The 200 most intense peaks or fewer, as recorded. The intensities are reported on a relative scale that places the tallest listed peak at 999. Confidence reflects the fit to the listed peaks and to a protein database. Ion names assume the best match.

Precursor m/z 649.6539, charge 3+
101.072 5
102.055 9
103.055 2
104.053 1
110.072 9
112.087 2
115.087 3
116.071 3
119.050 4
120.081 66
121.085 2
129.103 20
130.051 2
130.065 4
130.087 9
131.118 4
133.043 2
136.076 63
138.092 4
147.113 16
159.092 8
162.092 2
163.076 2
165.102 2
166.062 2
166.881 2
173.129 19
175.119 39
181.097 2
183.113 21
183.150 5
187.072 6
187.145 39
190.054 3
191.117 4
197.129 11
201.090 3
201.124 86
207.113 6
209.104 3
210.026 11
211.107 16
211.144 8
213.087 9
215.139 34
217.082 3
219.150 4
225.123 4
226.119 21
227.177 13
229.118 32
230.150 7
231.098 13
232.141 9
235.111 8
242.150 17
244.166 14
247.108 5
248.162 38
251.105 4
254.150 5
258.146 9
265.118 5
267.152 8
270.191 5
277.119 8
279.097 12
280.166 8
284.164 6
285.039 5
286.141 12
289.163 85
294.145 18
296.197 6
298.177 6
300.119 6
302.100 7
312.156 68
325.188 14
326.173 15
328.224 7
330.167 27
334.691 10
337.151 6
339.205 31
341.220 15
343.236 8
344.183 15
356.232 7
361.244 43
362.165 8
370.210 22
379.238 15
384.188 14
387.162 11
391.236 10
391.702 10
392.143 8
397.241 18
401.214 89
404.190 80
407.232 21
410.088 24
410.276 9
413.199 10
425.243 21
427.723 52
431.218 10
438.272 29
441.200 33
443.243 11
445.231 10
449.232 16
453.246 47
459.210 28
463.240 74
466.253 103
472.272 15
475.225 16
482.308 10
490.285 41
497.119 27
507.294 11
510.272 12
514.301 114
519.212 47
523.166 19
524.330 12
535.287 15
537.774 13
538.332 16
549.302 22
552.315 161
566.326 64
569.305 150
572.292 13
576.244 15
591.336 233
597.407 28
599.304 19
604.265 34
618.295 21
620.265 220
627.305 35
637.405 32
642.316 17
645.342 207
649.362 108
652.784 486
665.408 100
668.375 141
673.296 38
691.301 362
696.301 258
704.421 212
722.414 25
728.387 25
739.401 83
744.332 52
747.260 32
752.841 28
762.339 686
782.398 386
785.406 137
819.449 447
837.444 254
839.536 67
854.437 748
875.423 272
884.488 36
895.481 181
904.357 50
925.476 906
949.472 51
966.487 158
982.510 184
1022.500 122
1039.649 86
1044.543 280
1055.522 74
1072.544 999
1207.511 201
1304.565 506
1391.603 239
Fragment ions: 175.119 -> y1+ +R | 232.141 -> y2+ +G | 289.163 -> y3+ +G | 404.190 -> y4+ +D | 519.212 -> y5+ +D | 620.265 -> y6+ +T | 691.301 -> y7+ +A | 762.339 -> y8+ +A | 875.423 -> y9+ +L | 1022.500 -> y10+ +F | 270.191 -> b2+ +RL | 569.305 -> b5+ +PSD | 668.375 -> b6+ +V | 334.691 -> b6++ | 370.210 -> b7++ +A | 854.437 -> b8+ +D | 427.723 -> b8++ | 925.476 -> b9+ +A | 463.240 -> b9++ | 1072.544 -> b10+ +F | 387.162 -> y4-NH3+ | 251.105 -> y5-H2O++ | 673.296 -> y7-H2O+ | 337.151 -> y7-H2O++ | 744.332 -> y8-H2O+ | 1055.522 -> b10-NH3+ | 1044.543 -> a10+ | 183.150 -> int. LP-CO | 187.072 -> int. AD | 211.144 -> int. LP | 217.082 -> int. TD | 280.166 -> int. LPS-H2O | 286.141 -> int. DVA | 298.177 -> int. LPS | 300.119 -> int. PSD | 112.087 -> imm. R-NH3 | 120.081 -> imm. F | 121.085 -> imm. F 13C
What it could be:
1) RLPSDVADAFLAATDDGGR (90%)
Elemental formula: C82H131N25O30; Calculated mass: 1945.9494 Da; Precursor mass error: -4.9 ppm; Intensity explained: 44%; Cleavages seen: 15 of 18
Likely also present: VPQLNIGDEYDITELTK/3 at m/z 650.00, with 147.113 -> y1+ | 197.129 -> b2+ | 248.162 -> y2+ | 325.188 -> b3+ | 361.244 -> y3+ | 438.272 -> b4+ | 490.285 -> y4+ | 552.315 -> b5+ | 591.336 -> y5+ | 704.421 -> y6+ | 819.449 -> y7+ | 837.444 -> b8+ | 966.487 -> b9+ | 982.510 -> y8+

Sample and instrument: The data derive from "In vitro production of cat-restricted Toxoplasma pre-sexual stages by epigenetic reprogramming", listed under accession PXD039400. Organisms in this study: Homo sapiens and Toxoplasma gondii RH. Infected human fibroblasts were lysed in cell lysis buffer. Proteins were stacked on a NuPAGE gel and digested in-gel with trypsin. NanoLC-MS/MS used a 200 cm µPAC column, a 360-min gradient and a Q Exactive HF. Experimental condition: strain: RH AP2XII-1 mAID / AP2XI-2 mAID; material: infected human foreskin fibroblast cells; genotype: AP2XII-1 and AP2XI-2 conditional double knockdown (auxin-inducible degron); treatment: indole-3-acetic acid (AP2 depletion); time: 48 h; medium: DMEM with 10% fetal bovine serum. The proteins had been digested by trypsin. Acquisition instrument: Q Exactive HF.